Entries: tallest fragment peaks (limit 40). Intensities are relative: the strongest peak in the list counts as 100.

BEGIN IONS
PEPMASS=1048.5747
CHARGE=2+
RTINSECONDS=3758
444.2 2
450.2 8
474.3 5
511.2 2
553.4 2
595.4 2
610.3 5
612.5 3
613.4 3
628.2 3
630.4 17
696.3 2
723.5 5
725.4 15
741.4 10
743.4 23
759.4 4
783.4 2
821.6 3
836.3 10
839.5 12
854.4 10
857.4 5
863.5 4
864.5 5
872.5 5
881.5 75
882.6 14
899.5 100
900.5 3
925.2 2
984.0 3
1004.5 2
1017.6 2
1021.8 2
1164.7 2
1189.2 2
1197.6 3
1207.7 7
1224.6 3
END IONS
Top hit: EAATSSVLLPLDPGDRVSLR, probability 90%
Elemental formula: C90H154N26O31; Precursor mass error: +3.6 ppm; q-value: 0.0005
Identified fragments:
899.5  y8
881.5  y8-H2O
630.4  y5
882.6  y8-H2O M+1
854.4  b9-H2O
741.4  b8-H2O
1207.7  y11-NH3
872.5  b9
474.3  y4
759.4  b8
1197.6  b12
628.2  b7-H2O
900.5  y8 M+1
984.0  y19^2+
1224.6  y11

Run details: The study's record names Mus musculus and Rattus norvegicus. Sample conditions: material: brain membrane fraction; treatment: affinity purification with anti-NRX1-3; method: Orbitrap Elite, CID top10. Peptides were generated by digestion with trypsin. The experiment used CID for fragmentation. Fragment masses are of low resolution, good to about 0.5 m/z.